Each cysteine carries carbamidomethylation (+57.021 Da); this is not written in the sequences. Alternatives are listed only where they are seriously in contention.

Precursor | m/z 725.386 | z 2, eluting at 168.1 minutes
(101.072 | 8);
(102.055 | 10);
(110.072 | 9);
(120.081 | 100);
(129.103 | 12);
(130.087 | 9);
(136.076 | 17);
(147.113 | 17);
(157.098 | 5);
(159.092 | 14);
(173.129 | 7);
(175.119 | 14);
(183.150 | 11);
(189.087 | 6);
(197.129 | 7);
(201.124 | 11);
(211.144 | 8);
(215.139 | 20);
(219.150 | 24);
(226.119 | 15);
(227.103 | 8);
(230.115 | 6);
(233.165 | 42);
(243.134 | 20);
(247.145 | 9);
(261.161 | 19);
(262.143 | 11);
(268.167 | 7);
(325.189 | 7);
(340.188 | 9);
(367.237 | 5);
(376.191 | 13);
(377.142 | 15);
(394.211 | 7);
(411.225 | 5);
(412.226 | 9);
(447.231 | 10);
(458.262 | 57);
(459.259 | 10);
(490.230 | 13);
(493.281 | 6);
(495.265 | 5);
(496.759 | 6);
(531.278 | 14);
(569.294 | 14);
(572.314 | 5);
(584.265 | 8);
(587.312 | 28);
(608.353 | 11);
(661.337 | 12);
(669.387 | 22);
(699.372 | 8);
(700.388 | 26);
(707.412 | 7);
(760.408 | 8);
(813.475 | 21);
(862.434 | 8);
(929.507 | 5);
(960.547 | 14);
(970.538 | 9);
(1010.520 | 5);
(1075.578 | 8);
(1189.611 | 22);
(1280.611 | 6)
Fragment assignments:
102.055  immonium E
120.081  immonium F
129.103  y1-H2O
130.087  y1-NH3
147.113  y1
197.129  int PV
215.139  int IE-CO
227.103  int EP
233.165  a2
243.134  int IE
261.161  b2
262.143  y2
340.188  int IEP
376.191  int DFL
458.262  y4
490.230  b4
569.294  y5-H2O
587.312  y5
700.388  y6
813.475  y7
960.547  y8
1075.578  y9
1189.611  y10
Possible sequences:
  LFNDFLIEPVDK	0.99
Intensity explained: 57% | Bonds covered: 9 of 11 | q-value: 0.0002 | From protein: PAN2-PAN3 deadenylation complex catalytic subunit PAN2 (PAN2, Q5F450) | Location: 887-898 | Taxon: Gallus gallus | Precursor neutral mass: 1448.757 Da | Specificity: one end was not made by the enzyme

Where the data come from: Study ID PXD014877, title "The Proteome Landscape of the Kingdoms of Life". Recorded for this sample: organism: Gallus gallus; fraction: high-pH fraction 7. Digest: trypsin. Note that the data were acquired on Q Exactive with HCD fragmentation.